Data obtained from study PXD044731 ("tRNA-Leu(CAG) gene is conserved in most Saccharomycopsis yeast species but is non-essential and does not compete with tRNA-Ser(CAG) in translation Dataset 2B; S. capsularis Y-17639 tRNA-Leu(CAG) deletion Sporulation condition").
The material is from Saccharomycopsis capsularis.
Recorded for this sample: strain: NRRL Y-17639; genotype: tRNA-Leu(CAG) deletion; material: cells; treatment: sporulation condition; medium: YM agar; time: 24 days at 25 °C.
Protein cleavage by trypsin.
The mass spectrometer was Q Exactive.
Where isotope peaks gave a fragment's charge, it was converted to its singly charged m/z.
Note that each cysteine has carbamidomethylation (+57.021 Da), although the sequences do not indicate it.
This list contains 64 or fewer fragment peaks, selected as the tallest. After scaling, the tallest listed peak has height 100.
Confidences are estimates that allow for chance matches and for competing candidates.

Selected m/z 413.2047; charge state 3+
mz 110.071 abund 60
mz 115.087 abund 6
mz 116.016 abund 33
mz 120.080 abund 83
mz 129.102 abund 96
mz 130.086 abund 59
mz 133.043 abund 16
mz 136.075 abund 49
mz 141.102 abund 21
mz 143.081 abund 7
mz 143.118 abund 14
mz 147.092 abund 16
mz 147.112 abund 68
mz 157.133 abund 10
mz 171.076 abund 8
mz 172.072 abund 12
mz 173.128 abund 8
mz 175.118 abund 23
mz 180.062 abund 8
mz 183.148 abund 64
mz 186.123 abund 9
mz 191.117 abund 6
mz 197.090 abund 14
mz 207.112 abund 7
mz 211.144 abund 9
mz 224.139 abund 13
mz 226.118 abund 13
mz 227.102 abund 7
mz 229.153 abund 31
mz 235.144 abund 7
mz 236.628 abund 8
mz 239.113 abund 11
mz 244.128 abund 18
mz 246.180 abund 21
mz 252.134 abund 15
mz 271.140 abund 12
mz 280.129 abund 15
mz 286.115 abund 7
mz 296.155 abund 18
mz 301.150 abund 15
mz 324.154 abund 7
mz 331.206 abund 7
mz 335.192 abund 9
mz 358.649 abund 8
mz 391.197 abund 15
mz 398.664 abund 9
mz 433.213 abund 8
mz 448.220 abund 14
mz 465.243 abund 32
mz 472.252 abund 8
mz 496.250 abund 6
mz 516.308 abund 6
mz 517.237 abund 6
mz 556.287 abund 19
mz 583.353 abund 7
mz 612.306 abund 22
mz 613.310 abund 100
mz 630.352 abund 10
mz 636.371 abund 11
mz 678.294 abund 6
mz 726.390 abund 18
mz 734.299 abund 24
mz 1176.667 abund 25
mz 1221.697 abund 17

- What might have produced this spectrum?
  KDFGCNGNVVK
Reliability: near certain, 99%

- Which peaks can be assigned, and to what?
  {"imm F": 120.080, "y1-H2O": 129.102, "y1-NH3": 130.086, "imm C(cam)": 133.043, "y1": 147.112, "y3++": 173.128, "b2-H2O": 226.118, "b2-NH3": 227.102, "y2-NH3": 229.153, "b2": 244.128, "y2": 246.180, "int(GNV)": 271.140, "int(NGN)": 286.115, "b3": 391.197, "b4": 448.220, "y5": 516.308, "y6": 630.352}

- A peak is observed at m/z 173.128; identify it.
  The ion y3++ accounts for m/z 173.128: the last 3 residues (VVK), charge 2+.

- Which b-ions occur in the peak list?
  b2, b3 and b4.

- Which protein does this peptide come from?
  Translation initiation factor eIF1 (DASC09_053930, A0AAV5QVD0, Saccharomycopsis crataegensis), residues 61 to 71.